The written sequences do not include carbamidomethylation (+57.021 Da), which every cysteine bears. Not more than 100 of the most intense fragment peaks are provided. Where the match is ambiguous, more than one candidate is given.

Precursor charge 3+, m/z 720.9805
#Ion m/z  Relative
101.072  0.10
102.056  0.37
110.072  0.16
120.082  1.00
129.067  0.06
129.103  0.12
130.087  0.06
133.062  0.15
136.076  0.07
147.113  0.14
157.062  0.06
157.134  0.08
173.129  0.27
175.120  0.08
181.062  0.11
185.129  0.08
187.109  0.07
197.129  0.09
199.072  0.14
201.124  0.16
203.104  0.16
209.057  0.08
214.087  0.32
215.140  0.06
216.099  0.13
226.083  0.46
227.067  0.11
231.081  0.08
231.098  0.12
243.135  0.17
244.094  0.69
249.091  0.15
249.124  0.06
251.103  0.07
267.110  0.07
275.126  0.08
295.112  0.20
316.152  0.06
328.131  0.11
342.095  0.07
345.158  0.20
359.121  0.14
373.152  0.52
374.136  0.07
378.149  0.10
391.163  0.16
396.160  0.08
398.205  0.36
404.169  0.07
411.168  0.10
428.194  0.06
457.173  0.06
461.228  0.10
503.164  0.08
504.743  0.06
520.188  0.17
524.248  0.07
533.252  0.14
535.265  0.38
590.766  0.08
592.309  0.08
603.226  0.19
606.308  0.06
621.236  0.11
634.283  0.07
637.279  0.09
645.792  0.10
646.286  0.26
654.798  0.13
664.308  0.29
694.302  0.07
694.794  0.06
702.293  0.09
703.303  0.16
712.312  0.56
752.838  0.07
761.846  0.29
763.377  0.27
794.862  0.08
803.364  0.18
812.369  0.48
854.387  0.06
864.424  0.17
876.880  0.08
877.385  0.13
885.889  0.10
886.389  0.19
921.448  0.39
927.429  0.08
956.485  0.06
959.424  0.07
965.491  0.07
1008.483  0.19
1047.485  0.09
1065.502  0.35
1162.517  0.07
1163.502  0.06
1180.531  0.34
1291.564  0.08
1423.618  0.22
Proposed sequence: ENFM[Oxidation]TVDQDGSGTVEHHEL
Confidence: 99%
PTMs: oxidation on M4; Error: +6.1 ppm; Share of listed intensity explained: 74%; Bond coverage: 15 of 18; Protein: Grancalcin (GCA, P28676); Position in protein: 126-144; Organism: Homo sapiens; Precursor neutral mass: 2159.920 Da; Order not shown by the fragments: E1-N2, H17-L19
Fragment assignments: 101.07 = Imm-Q, 102.06 = a1, 110.07 = Imm-H, 120.08 = Imm-F, 173.13 = internal TV-CO, 201.12 = internal TV, 216.10 = a2, 226.08 = b2-H2O, 227.07 = b2-NH3, 231.08 = internal M[Oxidation]T-H2O, 243.14 = y2-H2O, 244.09 = b2, 249.09 = internal M[Oxidation]T, 267.11 = internal EH, 275.13 = internal HH, 295.11 = internal FM[Oxidation], 316.15 = internal TVD, 359.12 = internal DQD, 373.15 = b3-H2O, 374.14 = b3-NH3, 378.15 = internal FM[Oxidation]T-H2O, 391.16 = b3, 396.16 = internal FM[Oxidation]T, 398.21 = y3, 404.17 = internal EHH, 461.23 = y8(2+), 504.74 = y9(2+), 520.19 = b4-H2O, 524.25 = y10-H2O(2+), 533.25 = y10(2+), 535.27 = y4, 590.77 = y11(2+), 621.24 = b5-H2O, 645.79 = y12-H2O(2+), 654.80 = y12(2+), 664.31 = y5, 703.30 = y13-H2O(2+), 712.31 = y13(2+), 752.84 = y14-H2O(2+), 761.85 = y14(2+), 763.38 = y6, 803.36 = y15-H2O(2+), 812.37 = y15(2+), 864.42 = y7, 876.88 = y16-H2O(2+), 877.39 = y16-H2O(2+)+i, 885.89 = y16(2+), 886.39 = y16(2+)+i, 921.45 = y8, 927.43 = y17-CH4SO(2+), 959.42 = y17(2+), 1008.48 = y9, 1047.49 = y10-H2O, 1065.50 = y10, 1162.52 = y11-H2O, 1180.53 = y11, 1291.56 = y12-NH3, 1423.62 = y13

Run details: Organism: Homo sapiens. Sample details: material: saliva; clinical group: healthy; fraction: 8. The data were collected using HCD fragmentation.